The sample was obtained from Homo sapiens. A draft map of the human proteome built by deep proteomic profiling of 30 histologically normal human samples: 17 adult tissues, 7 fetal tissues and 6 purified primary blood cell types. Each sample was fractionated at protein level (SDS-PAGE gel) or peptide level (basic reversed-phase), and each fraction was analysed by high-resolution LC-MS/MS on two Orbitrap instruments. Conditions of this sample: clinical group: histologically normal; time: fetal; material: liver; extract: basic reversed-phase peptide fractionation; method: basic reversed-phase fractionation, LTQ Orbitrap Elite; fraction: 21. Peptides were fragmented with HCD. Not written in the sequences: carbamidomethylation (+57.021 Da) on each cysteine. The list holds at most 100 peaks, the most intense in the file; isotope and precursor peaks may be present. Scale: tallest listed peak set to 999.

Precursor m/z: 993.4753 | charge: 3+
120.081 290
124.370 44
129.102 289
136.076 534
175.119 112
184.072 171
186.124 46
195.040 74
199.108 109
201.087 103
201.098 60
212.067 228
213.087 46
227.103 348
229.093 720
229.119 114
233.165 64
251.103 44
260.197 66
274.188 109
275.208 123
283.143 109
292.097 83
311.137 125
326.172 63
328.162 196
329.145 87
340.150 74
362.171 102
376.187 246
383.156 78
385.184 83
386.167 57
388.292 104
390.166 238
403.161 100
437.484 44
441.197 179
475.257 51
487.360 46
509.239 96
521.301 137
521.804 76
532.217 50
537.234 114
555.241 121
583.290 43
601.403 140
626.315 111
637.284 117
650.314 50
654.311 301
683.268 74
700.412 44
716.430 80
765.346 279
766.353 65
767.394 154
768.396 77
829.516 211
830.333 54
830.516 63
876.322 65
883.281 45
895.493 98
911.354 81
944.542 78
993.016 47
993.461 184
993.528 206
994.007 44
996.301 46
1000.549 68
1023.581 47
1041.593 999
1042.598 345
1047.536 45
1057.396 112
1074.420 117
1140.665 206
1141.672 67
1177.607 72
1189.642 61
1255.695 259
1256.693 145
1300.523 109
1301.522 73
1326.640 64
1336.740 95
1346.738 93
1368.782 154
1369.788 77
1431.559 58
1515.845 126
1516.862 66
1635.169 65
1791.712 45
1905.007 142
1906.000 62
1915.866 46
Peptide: NNVGM(ox)SYEYPEYFLDVPDLDNVIKK
Est. probability: 99%
Lower-ranked matches: n/a
Modified residues: oxidation on M5; Chemical formula: C135H200N30O44S; Calculated monoisotopic mass: 2977.4055 Da; Bonds covered: 19 of 24; Taxon: Homo sapiens; Order not fixed by the main ion series: S6-E8, P10-E11
Matched peaks: 120.081 imm F, 129.102 y1-H2O, 136.076 imm Y, 199.108 int PE-CO, 201.098 a2, 212.067 b2-NH3, 213.087 int PD, 227.103 int PE, 229.093 b2, 229.119 int LD, 251.103 int SY, 275.208 y2, 292.097 int GM(ox)S, 311.137 b3-NH3, 326.172 int PDL, 328.162 b3, 329.145 int DNV, 376.187 int FLD, 385.184 b4, 388.292 y3, 390.166 int EYP, 441.197 int PDLD, 475.257 int FLDV, 487.360 y4, 521.301 y9(2+), 521.804 y9(2+) 13C, 532.217 b5, 537.234 int PEYF, 555.241 int PDLDN, 601.403 y5, 654.311 int PDLDNV, 716.430 y6, 765.346 int PEYFLD, 766.353 int PEYFLD 13C, 829.516 y7, 830.516 y7 13C, 911.354 b8, 944.542 y8, 1023.581 y9-H2O, 1041.593 y9, 1042.598 y9 13C, 1057.396 b9-NH3, 1074.420 b9, 1140.665 y10, 1141.672 y10 13C, 1255.695 y11, 1256.693 y11 13C, 1300.523 b11, 1301.522 b11 13C, 1368.782 y12, 1369.788 y12 13C, 1515.845 y13, 1905.007 y16, 1906.000 y16 13C